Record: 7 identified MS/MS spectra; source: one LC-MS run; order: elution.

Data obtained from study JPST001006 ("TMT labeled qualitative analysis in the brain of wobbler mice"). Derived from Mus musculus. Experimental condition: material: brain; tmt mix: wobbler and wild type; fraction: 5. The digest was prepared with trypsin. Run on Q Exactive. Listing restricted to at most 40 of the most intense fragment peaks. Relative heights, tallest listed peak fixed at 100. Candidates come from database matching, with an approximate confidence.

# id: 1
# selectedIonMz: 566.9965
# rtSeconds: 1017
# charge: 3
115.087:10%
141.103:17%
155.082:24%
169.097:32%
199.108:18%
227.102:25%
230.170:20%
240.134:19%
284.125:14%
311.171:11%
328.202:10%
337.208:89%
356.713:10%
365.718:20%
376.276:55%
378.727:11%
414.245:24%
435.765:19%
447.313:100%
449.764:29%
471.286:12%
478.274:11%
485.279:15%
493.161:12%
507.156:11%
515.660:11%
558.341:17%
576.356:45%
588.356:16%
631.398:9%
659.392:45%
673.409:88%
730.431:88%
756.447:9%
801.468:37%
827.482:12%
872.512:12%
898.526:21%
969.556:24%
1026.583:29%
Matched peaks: AP-CO internal (141.103); GP internal (155.082); AP internal (169.097); PE-CO internal (199.108); PE internal (227.102); cleaved tag (230.170); APA internal (240.134); GPE internal (284.125); APAA internal (311.171); y_4-H2O 2+ (328.202); y_4 2+ (337.208); y_5-H2O 2+ (356.713); y_5 2+ (365.718); y_1 (376.276); b_5 2+ (378.727); b_6 2+ (414.245); y_2 (447.313); b_7 2+ (449.764); b_8 2+ (485.279); y_3-H2O (558.341); y_3 (576.356); b_3 (588.356); a_4 (631.398); b_4 (659.392); y_4 (673.409); y_5 (730.431); b_5 (756.447); y_6 (801.468); b_6 (827.482); y_7 (872.512); b_7 (898.526); b_8 (969.556); b_9 (1026.583)
Candidate peptides:
1. K[TMT6plex]TEAPAAAGPEAK[TMT6plex] (prob. 0.95)
Calculated monoisotopic mass: 1697.9718 Da
Protein: Brain acid soluble protein 1 (Basp1, Q91XV3)
Species: Mus musculus

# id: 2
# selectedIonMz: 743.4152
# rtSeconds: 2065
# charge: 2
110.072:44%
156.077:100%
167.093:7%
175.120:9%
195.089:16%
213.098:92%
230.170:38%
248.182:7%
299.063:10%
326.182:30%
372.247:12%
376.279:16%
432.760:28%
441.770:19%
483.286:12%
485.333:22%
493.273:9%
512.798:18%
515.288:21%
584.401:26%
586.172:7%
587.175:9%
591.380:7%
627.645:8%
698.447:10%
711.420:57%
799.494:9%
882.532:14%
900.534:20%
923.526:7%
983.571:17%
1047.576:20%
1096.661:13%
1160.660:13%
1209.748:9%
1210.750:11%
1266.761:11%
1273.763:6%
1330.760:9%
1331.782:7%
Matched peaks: H immonium (110.072); y_1 (156.077); y_2-H2O (195.089); y_2 (213.098); cleaved tag (230.170); y_3 (326.182); b_2 (372.247); b_3 (485.333); b_4 (584.401); b_6 (698.447); parent-CH4SO 2+ (711.420); b_7 (799.494); b_8-H2O (882.532); b_8 (900.534); b_9-CH4SO (983.571); b_9 (1047.576); b_10-CH4SO (1096.661); b_10 (1160.660); b_11-CH4SO (1209.748); b_11-CH4SO M+1 (1210.750); b_12-CH4SO (1266.761); b_11 (1273.763); b_12 (1330.760)
Candidate peptides:
1. [TMT6plex]-AALVGGTTM[Oxidation]IIGH (prob. 0.99)
Calculated monoisotopic mass: 1484.8224 Da
Protein: Dihydropyrimidinase-related protein 5 (Dpysl5, Q9EQF6)
Species: Mus musculus

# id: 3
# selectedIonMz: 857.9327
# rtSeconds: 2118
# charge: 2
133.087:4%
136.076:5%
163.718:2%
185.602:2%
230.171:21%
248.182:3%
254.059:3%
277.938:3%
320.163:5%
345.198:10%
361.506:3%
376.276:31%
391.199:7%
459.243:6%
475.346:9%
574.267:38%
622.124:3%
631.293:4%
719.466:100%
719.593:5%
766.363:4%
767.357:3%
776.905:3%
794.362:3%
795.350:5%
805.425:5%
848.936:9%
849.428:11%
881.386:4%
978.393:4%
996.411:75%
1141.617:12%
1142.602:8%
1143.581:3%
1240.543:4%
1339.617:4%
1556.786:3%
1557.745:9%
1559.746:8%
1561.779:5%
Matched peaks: Y immonium (136.076); cleaved tag (230.171); b_1 (345.198); y_1 (376.276); b_2 (459.243); y_2 (475.346); b_3 (574.267); b_4 (631.293); y_4 (719.466); a_5 (766.363); b_5 (794.362); parent-H2O 2+ (848.936); parent-NH3 2+ (849.428); b_6 (881.386); b_7-H2O (978.393); b_7 (996.411); y_8 (1141.617); b_9 (1240.543); b_10 (1339.617)
Candidate peptides:
1. [TMT6plex]-DNN[Deamidated]GYSDPFVK[TMT6plex] (prob. 0.99)
Calculated monoisotopic mass: 1713.8616 Da
Protein: Protein piccolo (Pclo, Q9QYX7)
Species: Mus musculus

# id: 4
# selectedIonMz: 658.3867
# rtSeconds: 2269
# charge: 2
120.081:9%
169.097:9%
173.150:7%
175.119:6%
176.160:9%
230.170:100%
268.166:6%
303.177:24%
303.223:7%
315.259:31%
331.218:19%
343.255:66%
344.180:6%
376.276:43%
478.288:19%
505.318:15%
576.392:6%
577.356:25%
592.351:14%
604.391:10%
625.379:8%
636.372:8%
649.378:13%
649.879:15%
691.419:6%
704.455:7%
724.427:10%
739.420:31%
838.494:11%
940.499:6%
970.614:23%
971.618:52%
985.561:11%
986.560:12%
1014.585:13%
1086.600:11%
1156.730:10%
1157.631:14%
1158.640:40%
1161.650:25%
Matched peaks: F immonium (120.081); cleaved tag (230.170); a_1 (303.223); b_1 (331.218); y_1 (376.276); b_2 (478.288); y_2 (505.318); b_3 (577.356); y_3 (592.351); parent-H2O 2+ (649.378); parent-NH3 2+ (649.879); b_4 (724.427); y_4 (739.420); y_5 (838.494); b_6 (940.499); y_6 (985.561); y_6 M+1 (986.560)
Candidate peptides:
1. [TMT6plex]-TFVFSEK[TMT6plex] (prob. 0.99)
Calculated monoisotopic mass: 1314.7589 Da
Protein: Sortilin-related receptor (Sorl1, O88307)
Species: Mus musculus

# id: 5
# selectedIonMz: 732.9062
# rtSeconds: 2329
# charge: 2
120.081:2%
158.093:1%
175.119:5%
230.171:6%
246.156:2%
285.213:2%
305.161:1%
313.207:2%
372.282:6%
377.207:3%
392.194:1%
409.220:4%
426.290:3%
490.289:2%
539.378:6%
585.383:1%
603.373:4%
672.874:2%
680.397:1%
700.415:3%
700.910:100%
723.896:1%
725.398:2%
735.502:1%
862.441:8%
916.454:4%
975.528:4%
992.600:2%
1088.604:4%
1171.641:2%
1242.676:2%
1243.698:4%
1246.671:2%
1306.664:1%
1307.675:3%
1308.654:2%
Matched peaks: F immonium (120.081); y_1-NH3 (158.093); y_1 (175.119); cleaved tag (230.171); y_2-NH3 (305.161); b_1 (377.207); y_3-NH3 (392.194); y_3 (409.220); b_2-CH4SO (426.290); b_2 (490.289); b_3-CH4SO (539.378); b_3 (603.373); parent-CH4SO 2+ (700.910); parent-H2O 2+ (723.896); y_8 (862.441); y_9 (975.528); b_8-CH4SO (992.600); y_10 (1088.604)
Candidate peptides:
1. [TMT6plex]-M[Oxidation]ILPVGAESFR (prob. 0.99)
Calculated monoisotopic mass: 1463.8009 Da
Protein: Gamma-enolase (Eno2, P17183)
Species: Mus musculus

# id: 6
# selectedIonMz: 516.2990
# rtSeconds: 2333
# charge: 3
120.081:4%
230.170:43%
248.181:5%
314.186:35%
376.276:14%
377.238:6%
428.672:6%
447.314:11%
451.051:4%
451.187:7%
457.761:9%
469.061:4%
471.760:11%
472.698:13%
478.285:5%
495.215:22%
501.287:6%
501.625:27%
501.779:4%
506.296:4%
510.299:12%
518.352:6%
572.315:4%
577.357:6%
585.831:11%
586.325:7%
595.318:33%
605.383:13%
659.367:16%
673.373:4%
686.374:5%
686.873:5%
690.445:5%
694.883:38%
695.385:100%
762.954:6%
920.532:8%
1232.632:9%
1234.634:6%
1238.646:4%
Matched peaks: F immonium (120.081); cleaved tag (230.170); y_1 (376.276); b_1 (377.238); y_2 (447.314); b_2 (478.285); parent-H2O 3+ (510.299); y_3 (518.352); b_3 (577.357); y_9 2+ (585.831); y_4 (605.383); b_4 (690.445)
Candidate peptides:
1. [TMT6plex]-FTVLTESAAK[TMT6plex] plus a sodium ion in place of a proton (+21.982 Da), site not determined (prob. 0.90)
Protein: Neurofilament light polypeptide (Nefl, P08551)
Species: Mus musculus

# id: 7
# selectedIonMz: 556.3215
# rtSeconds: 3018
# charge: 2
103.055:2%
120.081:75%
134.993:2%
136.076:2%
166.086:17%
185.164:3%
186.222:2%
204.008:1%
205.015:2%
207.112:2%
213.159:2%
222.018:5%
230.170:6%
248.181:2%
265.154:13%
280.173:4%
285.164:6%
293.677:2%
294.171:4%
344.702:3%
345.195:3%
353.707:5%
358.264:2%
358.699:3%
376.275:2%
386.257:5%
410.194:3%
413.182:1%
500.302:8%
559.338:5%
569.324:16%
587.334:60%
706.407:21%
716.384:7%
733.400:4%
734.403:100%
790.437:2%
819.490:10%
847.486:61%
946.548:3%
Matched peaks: F immonium (120.081); y_1 (166.086); LV-CO internal (185.164); LV internal (213.159); cleaved tag (230.170); y_2 (265.154); a_2 (358.264); b_2 (386.257); b_3 (500.302); a_4 (559.338); b_4-H2O (569.324); b_4 (587.334); a_5 (706.407); b_5 (734.403); a_6 (819.490); b_6 (847.486); b_7 (946.548)
Candidate peptides:
1. [TMT6plex]-GVNSFLVF (prob. 0.99)
Calculated monoisotopic mass: 1110.6276 Da
Protein: Dihydropyrimidinase-related protein 4 (Dpysl4, O35098)
Species: Mus musculus